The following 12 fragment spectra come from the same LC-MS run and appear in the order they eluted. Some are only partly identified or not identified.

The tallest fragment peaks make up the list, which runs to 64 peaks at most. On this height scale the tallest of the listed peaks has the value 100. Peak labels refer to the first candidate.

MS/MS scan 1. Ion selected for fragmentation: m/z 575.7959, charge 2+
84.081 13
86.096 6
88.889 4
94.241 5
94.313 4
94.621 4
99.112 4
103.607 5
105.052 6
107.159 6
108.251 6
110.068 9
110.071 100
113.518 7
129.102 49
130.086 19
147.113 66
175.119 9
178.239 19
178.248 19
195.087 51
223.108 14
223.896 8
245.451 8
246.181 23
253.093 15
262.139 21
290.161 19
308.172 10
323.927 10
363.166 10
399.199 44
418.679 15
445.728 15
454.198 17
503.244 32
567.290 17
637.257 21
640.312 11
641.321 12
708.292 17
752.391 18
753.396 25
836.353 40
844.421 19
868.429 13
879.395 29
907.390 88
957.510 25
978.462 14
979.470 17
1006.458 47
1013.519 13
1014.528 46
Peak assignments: 84.081 -> immonium K-NH3, 86.096 -> immonium L/I, 110.071 -> immonium H, 129.102 -> y1-H2O, 130.086 -> y1-NH3, 147.113 -> y1, 195.087 -> b2, 262.139 -> y2, 290.161 -> b3-H2O, 308.172 -> b3, 399.199 -> y3, 641.321 -> y5, 752.391 -> b7, 1013.519 -> y9
Possible sequences:
* HGITTEIHDK | 99%
Formula: C49H79N15O17 | Intensity explained: 39% | Bond coverage: 7 of 9 | Residues whose order the peaks leave open: E6-I7
Looks chimeric with: SYRDDAQAVK/2 at m/z 576.79, with 246.181 -> y2, 637.257 -> b5, 708.292 -> b6, 836.353 -> b7, 907.390 -> b8, 1006.458 -> b9

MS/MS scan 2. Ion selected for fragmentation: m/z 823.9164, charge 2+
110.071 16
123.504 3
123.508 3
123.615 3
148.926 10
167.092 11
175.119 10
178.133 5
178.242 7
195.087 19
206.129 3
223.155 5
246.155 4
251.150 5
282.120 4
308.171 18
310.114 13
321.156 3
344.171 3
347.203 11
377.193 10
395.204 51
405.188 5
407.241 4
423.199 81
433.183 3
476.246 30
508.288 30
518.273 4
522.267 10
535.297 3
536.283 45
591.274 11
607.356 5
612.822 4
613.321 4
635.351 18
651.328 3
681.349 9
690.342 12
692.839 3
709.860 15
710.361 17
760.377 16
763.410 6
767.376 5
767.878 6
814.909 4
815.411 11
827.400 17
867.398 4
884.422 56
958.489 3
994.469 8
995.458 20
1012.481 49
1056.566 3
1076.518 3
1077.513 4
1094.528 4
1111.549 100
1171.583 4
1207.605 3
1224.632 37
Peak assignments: 110.071 -> immonium H, 167.092 -> GH-CO internal, 175.119 -> y1, 195.087 -> GH internal, 223.155 -> HI-CO internal, 246.155 -> y2, 251.150 -> HI internal, 308.171 -> GHI internal, 310.114 -> DGH internal, 347.203 -> y3, 395.204 -> a4, 405.188 -> b4-H2O, 407.241 -> GHIV internal, 423.199 -> b4, 476.246 -> y4, 508.288 -> a5, 518.273 -> b5-H2O, 536.283 -> b5, 591.274 -> y5, 607.356 -> a6, 612.822 -> y11²⁺, 613.321 -> y11²⁺ iso1, 635.351 -> b6, 681.349 -> y12²⁺, 690.342 -> y6, 709.860 -> y13²⁺, 710.361 -> y13²⁺ iso1, 763.410 -> b7, 767.376 -> y14²⁺, 767.878 -> y14²⁺ iso1, 814.909 -> prec-H2O²⁺, 827.400 -> y7, 867.398 -> y8-NH3, 884.422 -> y8, 994.469 -> y9-H2O, 995.458 -> y9-NH3, 1012.481 -> y9, 1056.566 -> b10, 1094.528 -> y10-NH3, 1111.549 -> y10, 1171.583 -> b11, 1207.605 -> y11-NH3, 1224.632 -> y11
Possible sequences:
* LDGHIVQGHVDETAR | 99%
Formula: C69H111N23O24 | Intensity explained: 88% | Bond coverage: 14 of 14 | Residues whose order the peaks leave open: none

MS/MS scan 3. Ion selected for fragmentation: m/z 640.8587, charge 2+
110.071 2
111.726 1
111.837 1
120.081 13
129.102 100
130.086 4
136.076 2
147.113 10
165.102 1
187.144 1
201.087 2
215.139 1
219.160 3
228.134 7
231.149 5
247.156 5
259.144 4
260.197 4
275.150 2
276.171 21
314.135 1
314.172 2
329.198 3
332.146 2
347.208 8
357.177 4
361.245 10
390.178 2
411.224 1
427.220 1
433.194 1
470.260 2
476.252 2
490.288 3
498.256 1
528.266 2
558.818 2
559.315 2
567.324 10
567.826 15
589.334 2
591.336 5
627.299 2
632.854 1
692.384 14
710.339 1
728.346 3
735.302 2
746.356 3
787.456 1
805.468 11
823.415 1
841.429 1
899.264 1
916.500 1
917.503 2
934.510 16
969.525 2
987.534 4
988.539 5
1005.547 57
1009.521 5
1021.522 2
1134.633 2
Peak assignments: 120.081 -> immonium F, 129.102 -> y1-H2O, 130.086 -> y1-NH3, 147.113 -> y1, 187.144 -> LT-CO internal, 201.087 -> AE internal, 215.139 -> LT internal, 259.144 -> b2-NH3, 260.197 -> y2, 276.171 -> b2, 314.135 -> TTE-H2O internal, 314.172 -> AEL internal, 329.198 -> b3-H2O, 332.146 -> TTE internal, 347.208 -> b3, 361.245 -> y3, 433.194 -> TTET internal, 476.252 -> b4, 490.288 -> y4, 567.324 -> y10²⁺, 589.334 -> b5, 591.336 -> y5, 692.384 -> y6, 787.456 -> y7-H2O, 805.468 -> y7, 916.500 -> y8-H2O, 934.510 -> y8, 987.534 -> y9-H2O, 1005.547 -> y9, 1021.522 -> b9
Possible sequences:
* FKAELTTETLK | 99%
Formula: C58H97N13O19 | Intensity explained: 77% | Bond coverage: 10 of 10 | Residues whose order the peaks leave open: none

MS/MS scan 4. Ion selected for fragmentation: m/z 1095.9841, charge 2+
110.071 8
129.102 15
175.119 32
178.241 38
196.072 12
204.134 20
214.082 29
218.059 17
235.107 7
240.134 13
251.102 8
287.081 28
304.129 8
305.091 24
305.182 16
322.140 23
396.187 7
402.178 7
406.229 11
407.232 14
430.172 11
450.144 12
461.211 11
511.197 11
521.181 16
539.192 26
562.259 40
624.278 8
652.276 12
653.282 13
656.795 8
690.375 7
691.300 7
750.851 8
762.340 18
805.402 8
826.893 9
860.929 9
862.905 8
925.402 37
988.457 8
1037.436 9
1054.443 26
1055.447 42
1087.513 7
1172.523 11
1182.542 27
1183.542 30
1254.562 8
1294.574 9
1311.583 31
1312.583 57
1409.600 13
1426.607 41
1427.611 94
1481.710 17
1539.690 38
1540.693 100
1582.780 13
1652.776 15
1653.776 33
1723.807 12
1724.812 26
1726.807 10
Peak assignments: 175.119 -> y1, 218.059 -> b2, 235.107 -> YA internal, 251.102 -> SY internal, 287.081 -> b3-H2O, 304.129 -> SYA-H2O internal, 305.091 -> b3, 322.140 -> SYA internal, 450.144 -> b4-H2O, 461.211 -> y4, 511.197 -> a5, 521.181 -> b5-H2O, 539.192 -> b5, 562.259 -> y5, 624.278 -> a6, 652.276 -> b6, 691.300 -> y6, 762.340 -> y7, 826.893 -> y14²⁺, 925.402 -> y8, 1054.443 -> y9, 1182.542 -> y10, 1183.542 -> y10 iso1, 1311.583 -> y11, 1426.607 -> y12, 1539.690 -> y13, 1652.776 -> y14, 1723.807 -> y15
Possible sequences:
* GC(cam)SYAIIDEKEYAETGNDR | 99%
Formula: C91H139N25O36S | Intensity explained: 44% | Bond coverage: 15 of 18 | Residues whose order the peaks leave open: G1-C2, G16-D18
Looks chimeric with: LTGAEHTGELC(cam)TIDGNITTGK/2 at m/z 1094.53, with 204.134 -> y2, 305.182 -> y3, 406.229 -> y4, 690.375 -> y7, 805.402 -> y8

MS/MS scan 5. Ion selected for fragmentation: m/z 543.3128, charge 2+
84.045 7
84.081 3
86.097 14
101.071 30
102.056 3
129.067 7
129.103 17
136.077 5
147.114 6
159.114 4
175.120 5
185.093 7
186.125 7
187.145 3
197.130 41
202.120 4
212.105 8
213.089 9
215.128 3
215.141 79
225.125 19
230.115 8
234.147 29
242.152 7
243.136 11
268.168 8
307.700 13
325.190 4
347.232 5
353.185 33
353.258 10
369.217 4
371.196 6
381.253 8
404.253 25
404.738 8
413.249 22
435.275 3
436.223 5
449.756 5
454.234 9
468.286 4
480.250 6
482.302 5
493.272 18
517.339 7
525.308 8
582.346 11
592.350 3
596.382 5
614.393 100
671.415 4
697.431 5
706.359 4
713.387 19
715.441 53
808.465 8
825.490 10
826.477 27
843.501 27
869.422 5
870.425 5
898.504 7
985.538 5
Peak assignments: 84.045 -> immonium E-H2O, 84.081 -> immonium K-NH3, 86.097 -> immonium L/I, 101.071 -> immonium Q, 102.056 -> a1, 129.103 -> y1-H2O, 147.114 -> y1, 202.120 -> QT-CO internal, 212.105 -> QT-H2O internal, 215.141 -> a2, 225.125 -> b2-H2O, 230.115 -> QT internal, 234.147 -> y2, 242.152 -> IQ internal, 243.136 -> b2, 268.168 -> PLG internal, 307.700 -> y6²⁺, 347.232 -> y3, 353.185 -> b3-H2O, 369.217 -> TPLG internal, 371.196 -> b3, 381.253 -> PLGI internal, 404.253 -> y4, 413.249 -> y8-H2O²⁺, 454.234 -> b4-H2O, 468.286 -> PLGIS internal, 517.339 -> y5, 596.382 -> y6-H2O, 614.393 -> y6, 697.431 -> y7-H2O, 715.441 -> y7, 825.490 -> y8-H2O, 826.477 -> y8-NH3, 843.501 -> y8
Possible sequences:
* EIQTPLGISK | 99%
Formula: C48H84N12O16 | Intensity explained: 72% | Bond coverage: 8 of 9 | Residues whose order the peaks leave open: E1-I2

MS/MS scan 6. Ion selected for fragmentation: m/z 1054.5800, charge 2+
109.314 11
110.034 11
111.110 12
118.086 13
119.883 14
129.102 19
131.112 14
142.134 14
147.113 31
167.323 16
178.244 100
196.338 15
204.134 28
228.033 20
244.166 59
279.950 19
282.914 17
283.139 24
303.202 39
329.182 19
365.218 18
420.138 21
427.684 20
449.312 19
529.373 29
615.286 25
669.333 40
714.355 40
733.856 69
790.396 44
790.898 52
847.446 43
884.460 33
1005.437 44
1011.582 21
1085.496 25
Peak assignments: 129.102 -> y1-H2O, 147.113 -> y1, 204.134 -> y2, 283.139 -> PNA internal, 303.202 -> y3, 529.373 -> y5, 615.286 -> b5, 669.333 -> b13²⁺, 714.355 -> b6, 733.856 -> b14²⁺, 790.396 -> b15²⁺, 790.898 -> b15²⁺ iso1, 884.460 -> b8
Possible sequences:
* KGEHYVGLGNPNAEILIVGK | 90%
Formula: C95H154N26O28 | Intensity explained: 45% | Bond coverage: 9 of 19 | Residues whose order the peaks leave open: K1-Y5, G7-L8, G9-A13

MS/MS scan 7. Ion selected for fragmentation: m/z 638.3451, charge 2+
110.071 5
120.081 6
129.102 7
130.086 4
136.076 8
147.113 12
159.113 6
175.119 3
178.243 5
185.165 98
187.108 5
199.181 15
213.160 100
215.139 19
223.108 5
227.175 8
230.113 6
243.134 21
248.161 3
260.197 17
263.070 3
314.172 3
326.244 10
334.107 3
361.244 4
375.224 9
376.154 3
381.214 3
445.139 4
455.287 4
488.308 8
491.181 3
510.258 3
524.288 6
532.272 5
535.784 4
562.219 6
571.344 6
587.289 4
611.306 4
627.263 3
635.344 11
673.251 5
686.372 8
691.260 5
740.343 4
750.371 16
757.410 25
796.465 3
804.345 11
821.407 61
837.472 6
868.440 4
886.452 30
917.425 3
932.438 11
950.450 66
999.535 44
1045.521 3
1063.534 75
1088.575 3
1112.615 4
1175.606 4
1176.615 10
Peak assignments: 129.102 -> y1-H2O, 130.086 -> y1-NH3, 147.113 -> y1, 185.165 -> a2, 199.181 -> LL-CO internal, 213.160 -> b2, 215.139 -> LE-CO internal, 227.175 -> LL internal, 243.134 -> LE internal, 260.197 -> y2, 263.070 -> DM(ox) internal, 314.172 -> LEA internal, 326.244 -> b3, 334.107 -> ADM(ox) internal, 375.224 -> y3, 376.154 -> DM(ox)L internal, 455.287 -> b4, 488.308 -> y4, 491.181 -> DM(ox)LD internal, 532.272 -> y9²⁺, 571.344 -> y5-CH4SO, 635.344 -> y5, 686.372 -> y6-CH4SO, 750.371 -> y6, 757.410 -> y7-CH4SO, 821.407 -> y7, 837.472 -> b8-CH4SO, 886.452 -> y8-CH4SO, 932.438 -> y8-H2O, 950.450 -> y8, 999.535 -> y9-CH4SO, 1045.521 -> y9-H2O, 1063.534 -> y9, 1112.615 -> y10-CH4SO, 1176.615 -> y10
Possible sequences:
* VLLEADM(ox)LDLK | 99%
Formula: C56H98N12O19S | Intensity explained: 84% | Bond coverage: 10 of 10 | Residues whose order the peaks leave open: none

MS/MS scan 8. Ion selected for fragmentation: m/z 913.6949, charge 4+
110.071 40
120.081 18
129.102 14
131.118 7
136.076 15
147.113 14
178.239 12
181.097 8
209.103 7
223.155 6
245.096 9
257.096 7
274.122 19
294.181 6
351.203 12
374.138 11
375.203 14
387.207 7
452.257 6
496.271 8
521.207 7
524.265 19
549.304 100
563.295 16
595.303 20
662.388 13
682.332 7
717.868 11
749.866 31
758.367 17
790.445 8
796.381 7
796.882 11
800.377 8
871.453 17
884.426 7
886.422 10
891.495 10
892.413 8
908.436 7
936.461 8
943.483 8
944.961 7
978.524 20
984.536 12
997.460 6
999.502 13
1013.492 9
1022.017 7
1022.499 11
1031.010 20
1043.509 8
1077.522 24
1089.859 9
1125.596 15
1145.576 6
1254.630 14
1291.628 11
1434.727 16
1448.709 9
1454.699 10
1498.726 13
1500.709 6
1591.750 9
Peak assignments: 110.071 -> immonium H, 120.081 -> immonium F, 129.102 -> y1-H2O, 136.076 -> immonium Y, 147.113 -> y1, 209.103 -> HA internal, 245.096 -> PM(ox) internal, 274.122 -> b2, 294.181 -> y2, 351.203 -> y3, 374.138 -> PM(ox)E internal, 387.207 -> b3, 496.271 -> a4, 521.207 -> PM(ox)EF internal, 524.265 -> b4, 549.304 -> y5, 563.295 -> y10²⁺, 595.303 -> b5, 662.388 -> y6, 717.868 -> y13-CH4SO²⁺, 749.866 -> y13²⁺, 758.367 -> b6, 790.445 -> y7, 796.381 -> b12²⁺, 796.882 -> b12²⁺ iso1, 871.453 -> b7, 891.495 -> y8, 944.961 -> b15²⁺, 978.524 -> y9, 984.536 -> b8, 997.460 -> b24³⁺, 1013.492 -> b16²⁺, 1022.499 -> y18-NH3²⁺, 1031.010 -> y18²⁺, 1043.509 -> y26³⁺, 1077.522 -> b17²⁺, 1125.596 -> y10, 1254.630 -> y11, 1291.628 -> b10, 1434.727 -> y13-CH4SO, 1454.699 -> b11, 1498.726 -> y13, 1591.750 -> b12
Possible sequences:
* LC(cam)LHAYILC(cam)FYHPVTHQPM(ox)EFSTQIPTGFK | 99%
Formula: C169H247N41O44S3 | Intensity explained: 80% | Bond coverage: 23 of 29 | Residues whose order the peaks leave open: L1-C2, C9-F10, P13-T15, P18-M19, P26-T27

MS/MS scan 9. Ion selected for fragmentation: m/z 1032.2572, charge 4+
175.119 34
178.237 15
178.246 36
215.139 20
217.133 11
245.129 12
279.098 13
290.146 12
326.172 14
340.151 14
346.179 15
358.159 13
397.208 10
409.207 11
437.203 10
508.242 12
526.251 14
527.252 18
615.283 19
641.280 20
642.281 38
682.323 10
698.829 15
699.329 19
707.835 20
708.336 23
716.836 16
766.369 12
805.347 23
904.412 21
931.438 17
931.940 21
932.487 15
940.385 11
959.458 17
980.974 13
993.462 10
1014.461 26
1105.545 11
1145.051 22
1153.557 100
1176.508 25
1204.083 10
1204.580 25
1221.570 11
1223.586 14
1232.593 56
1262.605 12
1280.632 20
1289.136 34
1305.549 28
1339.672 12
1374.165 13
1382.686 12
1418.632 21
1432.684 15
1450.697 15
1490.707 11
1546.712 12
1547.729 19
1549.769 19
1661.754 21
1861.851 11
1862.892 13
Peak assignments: 175.119 -> y1, 215.139 -> a2, 217.133 -> PF-CO internal, 245.129 -> PF internal, 290.146 -> y2, 326.172 -> DLP internal, 340.151 -> b3-H2O, 346.179 -> TPF internal, 358.159 -> b3, 615.283 -> y5, 682.323 -> b12²⁺, 716.836 -> b13-H2O²⁺, 766.369 -> b14-H2O²⁺, 931.438 -> y17²⁺, 931.940 -> y17²⁺ iso1, 932.487 -> b8, 959.458 -> y9, 980.974 -> y18²⁺, 1145.051 -> y21-NH3²⁺, 1153.557 -> y21²⁺, 1176.508 -> y11, 1204.083 -> y22²⁺, 1204.580 -> y22²⁺ iso1, 1223.586 -> y23-H2O²⁺, 1232.593 -> y23²⁺, 1262.605 -> b11, 1280.632 -> y24-NH3²⁺, 1289.136 -> y24²⁺, 1305.549 -> y12, 1418.632 -> y13, 1661.754 -> y15
Possible sequences:
* ELDLPHQVTDNTSVLGTPFTVTVDKLEGC(cam)STGVSTHDR | 99%
Formula: C175H281N49O64S | Intensity explained: 56% | Bond coverage: 18 of 37 | Residues whose order the peaks leave open: E1-D3, L4-V8, T9-N11, S13-V14, P18-T20, T22-V23, D24-K25, G28-C29, S30-V33, S34-H36

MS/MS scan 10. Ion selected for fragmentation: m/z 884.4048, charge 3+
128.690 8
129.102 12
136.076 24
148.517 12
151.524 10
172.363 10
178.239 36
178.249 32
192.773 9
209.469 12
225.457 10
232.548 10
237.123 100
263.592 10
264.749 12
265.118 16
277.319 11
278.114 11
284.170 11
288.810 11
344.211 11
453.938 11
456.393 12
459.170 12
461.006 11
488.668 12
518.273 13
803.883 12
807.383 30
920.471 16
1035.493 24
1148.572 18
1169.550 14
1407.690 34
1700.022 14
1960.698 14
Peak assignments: 129.102 -> y1-H2O, 136.076 -> immonium Y, 237.123 -> a2, 265.118 -> b2, 278.114 -> YN internal, 284.170 -> y2, 459.170 -> DDLD internal, 518.273 -> y4, 807.383 -> y7, 920.471 -> y8, 1035.493 -> y9, 1148.572 -> y10, 1407.690 -> y13
Possible sequences:
* TYDDLDYNMLGTTLDISAMSFHK | 90%
Formula: C116H175N27O40S2 | Intensity explained: 51% | Bond coverage: 8 of 22 | Residues whose order the peaks leave open: T1-Y2, D3-L10, G11-T13, S17-M19, S20-F21, H22-K23

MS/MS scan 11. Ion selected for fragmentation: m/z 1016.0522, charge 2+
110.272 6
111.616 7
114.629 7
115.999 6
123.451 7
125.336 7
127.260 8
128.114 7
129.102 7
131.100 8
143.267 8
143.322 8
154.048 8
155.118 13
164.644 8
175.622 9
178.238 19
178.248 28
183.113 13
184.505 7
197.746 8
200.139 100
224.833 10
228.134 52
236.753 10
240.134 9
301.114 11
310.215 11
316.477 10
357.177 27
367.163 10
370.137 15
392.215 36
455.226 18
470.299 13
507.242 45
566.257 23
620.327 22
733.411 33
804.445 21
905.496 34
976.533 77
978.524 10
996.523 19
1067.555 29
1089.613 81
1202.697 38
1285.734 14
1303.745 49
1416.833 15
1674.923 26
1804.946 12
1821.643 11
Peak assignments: 129.102 -> y1-H2O, 200.139 -> a2, 228.134 -> b2, 301.114 -> EGGG internal, 357.177 -> b3, 392.215 -> y4, 507.242 -> y5, 620.327 -> y6, 733.411 -> y7, 804.445 -> y8, 905.496 -> y9, 976.533 -> y10, 1089.613 -> y11, 1202.697 -> y12, 1285.734 -> y13-H2O, 1303.745 -> y13, 1416.833 -> y14, 1674.923 -> y18
Possible sequences:
* NIEGGGSLTIIATALIDTGSK | 99%
Formula: C87H151N23O32 | Intensity explained: 63% | Bond coverage: 13 of 20 | Residues whose order the peaks leave open: N1-I2, G4-S7, T18-K21

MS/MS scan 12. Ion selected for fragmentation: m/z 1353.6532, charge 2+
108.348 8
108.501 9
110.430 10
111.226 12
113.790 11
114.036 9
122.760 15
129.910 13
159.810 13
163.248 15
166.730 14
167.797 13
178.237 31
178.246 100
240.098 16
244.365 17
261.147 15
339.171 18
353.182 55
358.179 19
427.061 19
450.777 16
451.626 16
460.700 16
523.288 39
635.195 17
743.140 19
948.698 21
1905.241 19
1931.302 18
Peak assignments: 240.098 -> b2, 261.147 -> y2, 353.182 -> b3, 358.179 -> PLM(ox) internal, 523.288 -> b5
Possible sequences:
* (pyro)-QQILGYPLM(ox)NAM(ox)GITAEEIDKNIE | 60%
* anything else | 40%

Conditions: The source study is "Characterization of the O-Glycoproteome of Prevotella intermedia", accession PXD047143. Sample organism: Prevotella intermedia ATCC 25611 = DSM 20706. Sample conditions: strain: ATCC 25611. The sample was digested using trypsin. How were the spectra acquired? On Orbitrap Fusion Lumos, using HCD.